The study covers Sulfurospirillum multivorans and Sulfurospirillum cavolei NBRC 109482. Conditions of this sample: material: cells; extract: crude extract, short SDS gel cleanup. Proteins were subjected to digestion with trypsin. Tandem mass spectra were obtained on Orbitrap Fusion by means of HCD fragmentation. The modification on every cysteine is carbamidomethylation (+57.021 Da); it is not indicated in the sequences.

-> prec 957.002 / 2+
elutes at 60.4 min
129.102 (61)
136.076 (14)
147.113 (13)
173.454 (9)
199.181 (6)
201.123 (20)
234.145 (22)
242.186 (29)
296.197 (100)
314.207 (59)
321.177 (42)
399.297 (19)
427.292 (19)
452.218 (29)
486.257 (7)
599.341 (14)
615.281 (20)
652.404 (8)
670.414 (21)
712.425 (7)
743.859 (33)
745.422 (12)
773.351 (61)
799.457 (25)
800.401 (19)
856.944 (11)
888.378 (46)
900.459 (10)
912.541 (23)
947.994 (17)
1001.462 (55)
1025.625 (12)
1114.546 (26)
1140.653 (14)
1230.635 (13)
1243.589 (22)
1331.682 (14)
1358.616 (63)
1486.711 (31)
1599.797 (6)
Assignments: 147.113 -> y(1); 234.145 -> y(2); 321.177 -> y(3); 452.218 -> y(4); 615.281 -> y(5); 773.351 -> y(7); 888.378 -> y(8); 1001.462 -> y(9); 1114.546 -> y(10); 1243.589 -> y(11); 1358.616 -> y(12); 1486.711 -> y(13); 743.859 -> y(13)^2+; 1599.797 -> y(14); 800.401 -> y(14)^2+; 856.944 -> y(15)^2+; 900.459 -> y(16)^2+; 201.123 -> b(2); 314.207 -> b(3); 427.292 -> b(4); 670.414 -> b(6); 799.457 -> b(7); 912.541 -> b(8); 1025.625 -> b(9); 1140.653 -> b(10); 599.341 -> b(11)^2+; 129.102 -> y(1)-18; 296.197 -> b(3)-18; 652.404 -> b(6)-18; 399.297 -> a(4); 947.994 -> precursor-18^2+; 242.186 -> internal-LK; 486.257 -> internal-LKDE; 136.076 -> Imm-Y
Best candidate: LSLLKDEIIDGTYMSSK
Estimated confidence: 99%
PTMs: none
Elemental formula: C84H141N19O29S
Calculated mass: 1911.9863 Da
Cleavages seen: 16 of 16
Source protein: Isocitrate dehydrogenase [NADP] (icd, A0AA86ANI6)
Position in protein: 216-232
Observed mass: 1911.989 Da